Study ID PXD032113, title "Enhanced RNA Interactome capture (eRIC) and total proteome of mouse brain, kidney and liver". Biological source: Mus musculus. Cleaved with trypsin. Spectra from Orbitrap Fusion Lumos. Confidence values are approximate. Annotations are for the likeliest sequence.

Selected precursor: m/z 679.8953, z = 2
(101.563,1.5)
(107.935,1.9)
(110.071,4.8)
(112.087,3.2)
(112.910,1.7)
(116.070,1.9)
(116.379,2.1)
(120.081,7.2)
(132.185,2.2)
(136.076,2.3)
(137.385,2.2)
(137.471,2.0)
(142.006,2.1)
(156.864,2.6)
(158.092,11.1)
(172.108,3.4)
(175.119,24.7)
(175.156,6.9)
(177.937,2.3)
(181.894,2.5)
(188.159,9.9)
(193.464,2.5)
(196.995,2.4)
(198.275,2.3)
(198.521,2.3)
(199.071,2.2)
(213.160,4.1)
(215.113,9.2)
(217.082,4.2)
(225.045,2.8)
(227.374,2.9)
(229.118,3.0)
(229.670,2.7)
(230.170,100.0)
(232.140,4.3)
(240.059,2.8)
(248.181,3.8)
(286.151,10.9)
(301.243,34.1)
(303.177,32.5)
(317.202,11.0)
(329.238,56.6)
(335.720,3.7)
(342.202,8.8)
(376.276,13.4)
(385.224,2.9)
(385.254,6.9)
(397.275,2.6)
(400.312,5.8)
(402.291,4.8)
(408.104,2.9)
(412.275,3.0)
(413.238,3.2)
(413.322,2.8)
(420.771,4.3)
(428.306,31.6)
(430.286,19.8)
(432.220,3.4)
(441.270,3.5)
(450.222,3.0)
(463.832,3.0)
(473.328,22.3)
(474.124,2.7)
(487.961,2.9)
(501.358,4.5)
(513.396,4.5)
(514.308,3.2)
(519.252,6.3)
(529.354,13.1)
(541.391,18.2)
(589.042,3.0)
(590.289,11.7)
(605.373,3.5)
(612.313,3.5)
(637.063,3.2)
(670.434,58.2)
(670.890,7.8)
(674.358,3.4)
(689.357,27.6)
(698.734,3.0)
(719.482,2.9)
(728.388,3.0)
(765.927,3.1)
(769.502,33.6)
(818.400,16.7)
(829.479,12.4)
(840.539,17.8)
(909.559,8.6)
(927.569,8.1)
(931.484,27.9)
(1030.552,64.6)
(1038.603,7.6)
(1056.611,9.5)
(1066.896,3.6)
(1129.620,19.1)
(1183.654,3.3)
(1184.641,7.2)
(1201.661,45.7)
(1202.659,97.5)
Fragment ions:
175.119 y1 +R
232.140 y2 +G
303.177 y3 +A
432.220 y4 +E
519.252 y5 +S
590.289 y6 +A
689.357 y7 +V
818.400 y8 +E
931.484 y9 +L
1030.552 y10 +V
329.238 b1 +(tmt)-V
428.306 b2 +V
541.391 b3 +L
670.434 b4 +E
769.502 b5 +V
840.539 b6 +A
927.569 b7 +S
1056.611 b8 +E
158.092 y1-NH3
215.113 y2-NH3
286.151 y3-NH3
909.559 b7-H2O
1038.603 b8-H2O
301.243 a1
400.312 a2
513.396 a3
670.890 prec-H2O(2+)
199.071 int SE-H2O
213.160 int VL
217.082 int SE
229.118 int EV
342.202 int VLE
413.238 int LEVA
441.270 int VLEV
112.087 immonium R-NH3
230.170 tag ion
Best candidate: (tmt)-VVLEVASEAGR
Confidence in the match: almost certain
Runners-up: -
Chemical formula: C56[13C]4H104N15[15N]O19 | Cleavages seen: 10 of 10